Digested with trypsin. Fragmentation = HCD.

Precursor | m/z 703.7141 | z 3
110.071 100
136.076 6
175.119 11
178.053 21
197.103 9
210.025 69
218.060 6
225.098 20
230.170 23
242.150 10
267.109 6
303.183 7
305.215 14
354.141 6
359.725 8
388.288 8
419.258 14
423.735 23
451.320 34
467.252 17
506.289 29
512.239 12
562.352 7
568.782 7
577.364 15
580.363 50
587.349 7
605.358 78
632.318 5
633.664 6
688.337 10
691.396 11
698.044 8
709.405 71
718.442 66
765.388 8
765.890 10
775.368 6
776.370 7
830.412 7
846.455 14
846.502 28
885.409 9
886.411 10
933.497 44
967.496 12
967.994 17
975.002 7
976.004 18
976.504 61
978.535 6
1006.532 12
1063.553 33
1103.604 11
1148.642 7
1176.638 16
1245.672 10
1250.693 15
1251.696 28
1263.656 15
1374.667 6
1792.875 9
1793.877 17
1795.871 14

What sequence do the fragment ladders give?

Charge 3+ and m/z 703.7141 put the neutral mass of the precursor at 2108.120 Da.

y series, reading in from the C-terminus, initial value water plus a proton (19.018):
y1 451.320: +432.302 = K(+304.21)
y2 580.363: +129.043 = E
y3 709.405: +129.042 = E
y5 933.497: +224.092 = a gap, perhaps H + S
y7 1103.604: +170.107 = a gap, perhaps A + V, or G + L/I
The gap from the last y ion to the whole peptide (MH+) is 1005.52, which corresponds to a stretch of undetermined residues

b series from the N-terminal end, starting value H+ (1.007):
b1 419.258: +418.251 = N with the terminal +304.21
b2 506.289: +87.031 = S
b3 605.358: +99.069 = V
b4 718.442: +113.084 = L/I
b5 846.502: +128.060 = Q
b6 1006.532: +160.030 = C(+57.02)
b7 1063.553: +57.021 = G
b8 1176.638: +113.085 = L/I

So far the sequence reads [TMTpro]-NSVLQC[Carbamidomethyl]GL[gap 224.092]EEK[TMTpro], with masses in place of the unread parts. Mass does not tell L from I, so L stands for either.

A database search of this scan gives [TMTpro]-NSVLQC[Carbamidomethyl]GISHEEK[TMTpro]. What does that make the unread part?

224.092 = SH (calculated 224.091)
Whole peptide: calculated 2108.118 Da, measured 2108.120.

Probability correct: 99%
Annotated peaks: imm H (110.071), int SH-CO (197.103), int C[Carbamidomethyl]G (218.060), int SH (225.098), int LQ (242.150), int HE (267.109), tag ion (305.215), int SHE (354.141), b1 (419.258), y4^2+ (423.735), y1 (451.320), y5^2+ (467.252), b2 (506.289), y2-H2O (562.352), a3 (577.364), y2 (580.363), b3-H2O (587.349), b3 (605.358), y8^2+ (632.318), y3-H2O (691.396), p-NH3^3+ (698.044), y3 (709.405), b4 (718.442), b11^2+ (765.388), b11^2+ 13C (765.890), b5 (846.502), y5 (933.497), a6 (978.535), b6 (1006.532), b7 (1063.553), y7 (1103.604), a8 (1148.642), b8 (1176.638), y9-NH3 (1374.667)